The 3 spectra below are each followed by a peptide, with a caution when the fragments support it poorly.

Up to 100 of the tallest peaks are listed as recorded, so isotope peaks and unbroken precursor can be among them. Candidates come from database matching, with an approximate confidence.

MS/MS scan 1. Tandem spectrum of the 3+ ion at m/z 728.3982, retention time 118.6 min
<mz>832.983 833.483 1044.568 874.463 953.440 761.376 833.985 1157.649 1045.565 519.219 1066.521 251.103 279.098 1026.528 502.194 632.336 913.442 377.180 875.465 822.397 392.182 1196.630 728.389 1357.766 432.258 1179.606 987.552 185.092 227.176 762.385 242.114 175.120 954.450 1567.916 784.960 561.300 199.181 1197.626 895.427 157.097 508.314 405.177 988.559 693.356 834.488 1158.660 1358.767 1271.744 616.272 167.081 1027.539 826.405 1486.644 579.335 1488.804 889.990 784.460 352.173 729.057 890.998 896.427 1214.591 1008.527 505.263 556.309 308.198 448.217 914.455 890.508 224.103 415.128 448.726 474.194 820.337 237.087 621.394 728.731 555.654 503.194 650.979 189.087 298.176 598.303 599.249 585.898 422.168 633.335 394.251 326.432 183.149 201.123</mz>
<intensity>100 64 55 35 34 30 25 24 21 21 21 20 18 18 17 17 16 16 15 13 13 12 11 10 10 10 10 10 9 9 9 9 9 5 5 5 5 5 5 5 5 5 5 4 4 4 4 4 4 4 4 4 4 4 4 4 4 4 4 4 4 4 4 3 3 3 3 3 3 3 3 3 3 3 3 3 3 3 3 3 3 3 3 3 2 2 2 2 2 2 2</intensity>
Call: PSGYNPPISILGILEAEKER
Confidence: 99%
Elemental formula: C98H159N25O31; Residues whose order the peaks leave open: P1-S2, P7-I8, K18-E19
Annotated peaks:
- 175.120: y1
- 432.258: y3
- 561.300: y4
- 632.336: y5
- 761.376: y6
- 874.463: y7
- 987.552: y8
- 1044.568: y9
- 1157.649: y10
- 579.335: y10^2
- 1357.766: y12
- 1567.916: y14
- 784.460: y14^2
- 832.983: y15^2
- 185.092: b2
- 242.114: b3
- 405.177: b4
- 519.219: b5
- 616.272: b6
- 826.405: b8
- 913.442: b9
- 1026.528: b10
- 1196.630: b12
- 167.081: b2-H2O
- 224.103: b3-H2O
- 502.194: b5-NH3
- 599.249: b6-NH3
- 895.427: b9-H2O
- 1008.527: b10-H2O
- 1179.606: b12-NH3
- 157.097: a2
- 377.180: a4
- 199.181: int(IL-CO)
- 201.123: int(IS)
- 227.176: int(IL)
- 298.176: int(PIS)
- 308.198: int(PPI)
- 422.168: int(SGYN)
- 508.314: int(PPISI)
- 621.394: int(PPISIL)
- 503.194: b5-NH3 iso1
- 633.335: y5 iso1
- 762.385: y6 iso1
- 784.960: y14^2 iso1
- 833.483: y15^2 iso1
- 833.985: y15^2 iso2
- 834.488: y15^2 iso3
- 875.465: y7 iso1
- 896.427: b9-H2O iso1
- 988.559: y8 iso1
- 1027.539: b10 iso1
- 1045.565: y9 iso1
- 1158.660: y10 iso1
- 1197.626: b12 iso1
- 1358.767: y12 iso1

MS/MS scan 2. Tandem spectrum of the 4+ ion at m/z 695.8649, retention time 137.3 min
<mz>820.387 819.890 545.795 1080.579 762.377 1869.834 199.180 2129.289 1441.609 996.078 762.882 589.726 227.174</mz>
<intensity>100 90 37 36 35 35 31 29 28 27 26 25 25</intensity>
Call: ILLLDEATSALDAENEHLVQEALDR with an M+2 precursor
Confidence: 60%
Other candidates: another sequence or form, 40%
Annotated peaks:
- 1080.579: y9
- 762.377: y13^2
- 819.890: y14^2
- 227.174: b2
- 199.180: a2
- 762.882: y13^2 iso1
- 820.387: y14^2 iso1

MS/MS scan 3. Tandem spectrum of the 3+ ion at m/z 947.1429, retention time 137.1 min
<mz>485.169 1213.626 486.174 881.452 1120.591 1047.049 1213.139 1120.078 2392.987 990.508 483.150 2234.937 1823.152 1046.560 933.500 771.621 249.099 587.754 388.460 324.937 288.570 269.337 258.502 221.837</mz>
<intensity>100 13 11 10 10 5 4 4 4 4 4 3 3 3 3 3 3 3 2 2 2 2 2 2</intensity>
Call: GDLENAFLNLVQC[+57.0215]IQN[+0.9840]KPLYFADR
Confidence: 60%
Other candidates: GDLENAFLN[+0.9840]LVQC[+57.0215]IQNKPLYFADR, 10%; GDLENAFLNLVQC[+57.0215]IQ[+0.9840]NKPLYFADR, 10%; GDLENAFLNLVQ[+0.9840]C[+57.0215]IQNKPLYFADR, 10%
Source protein: Annexin A2 (Anxa2, P07356)
Annotated peaks (top candidate):
- 881.452: y7
- 933.500: y15^2
- 990.508: y16^2
- 1047.049: y17^2
- 1120.591: y18^2
- 1213.139: y20^2

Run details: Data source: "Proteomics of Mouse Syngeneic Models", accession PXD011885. Sample: Mus musculus. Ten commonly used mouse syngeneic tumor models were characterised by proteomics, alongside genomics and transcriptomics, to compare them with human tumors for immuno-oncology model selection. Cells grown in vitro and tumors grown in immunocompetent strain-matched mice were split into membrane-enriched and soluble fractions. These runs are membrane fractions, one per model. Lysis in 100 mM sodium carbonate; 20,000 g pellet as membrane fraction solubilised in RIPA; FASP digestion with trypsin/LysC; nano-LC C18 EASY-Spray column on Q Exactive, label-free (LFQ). Sample details: strain: 4T1; tumor type: breast cancer; extract: membrane-enriched fraction. Protein cleavage by trypsin. Spectra from Q Exactive, fragmentation method HCD.